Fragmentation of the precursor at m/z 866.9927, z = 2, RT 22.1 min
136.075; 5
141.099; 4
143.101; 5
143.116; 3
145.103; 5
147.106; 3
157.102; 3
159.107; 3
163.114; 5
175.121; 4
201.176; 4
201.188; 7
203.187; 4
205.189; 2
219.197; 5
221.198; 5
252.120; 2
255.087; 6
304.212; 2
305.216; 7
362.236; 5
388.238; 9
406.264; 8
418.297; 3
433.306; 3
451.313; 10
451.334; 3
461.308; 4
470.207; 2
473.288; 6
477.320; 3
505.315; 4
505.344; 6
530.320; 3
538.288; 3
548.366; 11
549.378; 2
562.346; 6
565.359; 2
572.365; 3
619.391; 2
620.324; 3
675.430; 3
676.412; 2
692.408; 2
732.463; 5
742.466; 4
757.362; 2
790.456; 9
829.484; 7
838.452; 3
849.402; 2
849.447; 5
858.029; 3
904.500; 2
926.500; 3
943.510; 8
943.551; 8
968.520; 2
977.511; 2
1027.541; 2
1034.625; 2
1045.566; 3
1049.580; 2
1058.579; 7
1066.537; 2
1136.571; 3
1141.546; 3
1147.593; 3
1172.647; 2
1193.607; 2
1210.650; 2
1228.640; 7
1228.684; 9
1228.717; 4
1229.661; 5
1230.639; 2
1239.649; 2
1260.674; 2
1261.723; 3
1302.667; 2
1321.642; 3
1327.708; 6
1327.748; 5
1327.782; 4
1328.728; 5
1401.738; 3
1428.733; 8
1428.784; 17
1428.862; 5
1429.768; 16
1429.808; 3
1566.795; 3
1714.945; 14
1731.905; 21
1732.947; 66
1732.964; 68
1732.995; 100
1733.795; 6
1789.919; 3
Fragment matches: {"1732.995": "parent", "790.456": "b_5", "1228.684": "y_12", "406.264": "b_1", "943.551": "y_9", "1058.579": "y_10", "305.216": "tag ion", "829.484": "y_8", "562.346": "b_3", "505.344": "b_2", "473.288": "y_4", "1327.748": "y_13", "175.121": "y_1", "742.466": "y_7", "926.500": "y_9-NH3", "675.430": "b_4", "572.365": "y_5", "904.500": "b_6", "1210.650": "y_12-H2O"}
Sequences that fit:
#1 [+304.2054]-TVGLDNSGLVGLQR	0.90
Modified residues: an iTRAQ 8-plex tag on the N-terminus
Calculated mass: 1731.9786 Da
Bond coverage: 10 of 13
From protein: t-SNARE coiled-coil homology domain-containing protein (Ahy_A01g004673, A0A445EWR8)
Organism: Arachis hypogaea
Observed mass: 1731.971 Da
Order not fixed by the main ion series: G8-L9, G11-Q13

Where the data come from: The sample was obtained from Arachis hypogaea. Digested with trypsin. Instrument = TripleTOF 5600.